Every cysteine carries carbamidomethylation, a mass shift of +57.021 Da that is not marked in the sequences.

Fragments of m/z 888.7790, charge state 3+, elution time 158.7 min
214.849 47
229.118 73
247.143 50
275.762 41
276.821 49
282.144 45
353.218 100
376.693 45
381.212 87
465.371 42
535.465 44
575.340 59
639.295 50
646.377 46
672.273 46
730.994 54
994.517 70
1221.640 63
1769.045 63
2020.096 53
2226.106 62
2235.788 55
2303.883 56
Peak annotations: 282.144: b3+, 353.218: a4+, 381.212: b4+, 575.340: y5+, 639.295: b6+, 646.377: y6+, 994.517: y9+, 1221.640: y11+
Suggested sequence: [-17.0265]-QAVVEEMEAVFVQNLNYAADILSK
Chance of being right: 90%
Molecular formula: C119H186N28O39S
Error: -0.0 ppm
Precursor neutral mass: 2663.315 Da
Stretches of unproven order: Q1-V3, M7-Q13, N14-L15, N16-A18, D20-K24

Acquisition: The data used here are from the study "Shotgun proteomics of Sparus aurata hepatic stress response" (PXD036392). The sample analysed here came from Sparus aurata. Sample conditions: material: liver; trial: overcrowding; time: 54 days. For digestion, trypsin was used. Mass spectrometer: Q Exactive.